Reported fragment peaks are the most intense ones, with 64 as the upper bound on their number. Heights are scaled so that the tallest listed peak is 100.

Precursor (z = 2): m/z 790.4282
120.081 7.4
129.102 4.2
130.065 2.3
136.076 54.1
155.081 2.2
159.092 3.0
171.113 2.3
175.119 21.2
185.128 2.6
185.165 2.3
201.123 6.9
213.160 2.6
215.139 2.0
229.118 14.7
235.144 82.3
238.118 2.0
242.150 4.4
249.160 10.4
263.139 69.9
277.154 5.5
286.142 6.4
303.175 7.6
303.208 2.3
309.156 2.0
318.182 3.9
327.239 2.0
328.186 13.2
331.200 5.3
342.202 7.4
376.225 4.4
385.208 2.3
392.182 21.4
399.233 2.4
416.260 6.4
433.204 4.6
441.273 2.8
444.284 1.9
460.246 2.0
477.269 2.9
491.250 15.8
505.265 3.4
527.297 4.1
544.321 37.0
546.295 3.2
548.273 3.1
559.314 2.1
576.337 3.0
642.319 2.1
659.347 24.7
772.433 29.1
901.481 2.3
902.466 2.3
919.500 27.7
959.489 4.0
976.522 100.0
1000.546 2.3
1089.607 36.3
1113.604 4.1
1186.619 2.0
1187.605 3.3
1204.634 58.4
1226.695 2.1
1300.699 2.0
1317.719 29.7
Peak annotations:
y_1 175.119
y_2 303.175
y_3 416.260
y_4 544.321
y_5 659.347
y_6 772.433
y_7 919.500
y_8 976.522
y_9 1089.607
y_10 1204.634
y_11 1317.719
b_2 263.139
b_3 376.225
b_4 491.250
y_3-NH3 399.233
y_4-NH3 527.297
y_5-NH3 642.319
y_7-NH3 902.466
y_8-NH3 959.489
y_10-H2O 1186.619
y_10-NH3 1187.605
y_11-NH3 1300.699
a_2 235.144
int(LG) 171.113
int(ID-CO) 201.123
int(ID) 229.118
int(QL) 242.150
int(YI-CO) 249.160
int(YI) 277.154
int(DLG) 286.142
int(LGF) 318.182
int(IDL) 342.202
int(YID) 392.182
int(YIDL) 505.265
imm F 120.081
imm Y 136.076
Best match: VYIDLGFLDQLQR
Probability correct: 99%
Modified residues: none | Intensity explained: 89% | Bonds covered: 11 of 12 | From protein: Metalloprotease (FRAAL5601, Q0RE77) | Taxon: Frankia alni | Order taken from the database: V1-Y2

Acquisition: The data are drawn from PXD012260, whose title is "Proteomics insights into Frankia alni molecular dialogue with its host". Source organism: Frankia alni ACN14a. Sample conditions: strain: ACN14a. Proteolysis: trypsin. Measured on Q Exactive.